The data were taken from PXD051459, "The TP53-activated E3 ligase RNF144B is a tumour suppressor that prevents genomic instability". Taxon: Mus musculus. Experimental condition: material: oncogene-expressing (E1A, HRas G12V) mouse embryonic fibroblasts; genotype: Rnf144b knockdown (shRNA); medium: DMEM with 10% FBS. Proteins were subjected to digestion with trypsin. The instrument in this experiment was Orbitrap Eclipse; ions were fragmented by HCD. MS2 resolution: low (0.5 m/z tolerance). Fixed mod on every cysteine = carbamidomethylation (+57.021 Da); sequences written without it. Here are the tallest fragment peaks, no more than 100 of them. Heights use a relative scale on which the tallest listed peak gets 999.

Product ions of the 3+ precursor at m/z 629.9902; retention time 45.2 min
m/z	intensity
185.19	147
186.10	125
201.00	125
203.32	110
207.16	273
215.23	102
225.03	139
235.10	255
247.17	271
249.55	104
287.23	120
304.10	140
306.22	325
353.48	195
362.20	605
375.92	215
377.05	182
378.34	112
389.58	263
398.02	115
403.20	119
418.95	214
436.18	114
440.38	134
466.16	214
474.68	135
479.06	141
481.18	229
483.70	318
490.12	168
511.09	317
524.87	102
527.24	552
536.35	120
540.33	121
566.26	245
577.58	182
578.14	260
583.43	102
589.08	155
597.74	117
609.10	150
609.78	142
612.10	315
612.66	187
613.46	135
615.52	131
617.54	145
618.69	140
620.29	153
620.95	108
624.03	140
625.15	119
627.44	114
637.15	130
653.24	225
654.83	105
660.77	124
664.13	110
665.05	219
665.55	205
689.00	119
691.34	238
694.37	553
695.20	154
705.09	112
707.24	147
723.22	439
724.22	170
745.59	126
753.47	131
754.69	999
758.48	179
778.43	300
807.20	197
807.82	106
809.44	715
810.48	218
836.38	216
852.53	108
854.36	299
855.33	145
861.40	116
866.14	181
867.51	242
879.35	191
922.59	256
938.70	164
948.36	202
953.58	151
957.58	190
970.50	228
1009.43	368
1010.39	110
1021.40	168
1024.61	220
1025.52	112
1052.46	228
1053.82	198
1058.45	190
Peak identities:
* 225.03 = b2
* 362.20 = b7²⁺
* 418.95 = b8²⁺
* 481.18 = b5
* 490.12 = y4
* 511.09 = b10²⁺
* 527.24 = y9²⁺
* 583.43 = y10²⁺
* 653.24 = y5
* 723.22 = b7
* 724.22 = b7 M+1
* 836.38 = b8
* 867.51 = y7
* 1021.40 = b10
* 1052.46 = y9
Possible identities:
* HSAGQQNLNAITYETLK [99%]
Modifications: none
Monoisotopic mass: 1886.9486 Da
Explained intensity: 20%
Bonds covered: 7 of 16
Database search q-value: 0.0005
Protein match: DNA-directed RNA polymerase III subunit RPC9 (Crcp, O35427)
Species: Mus musculus
Observed mass: 1886.949 Da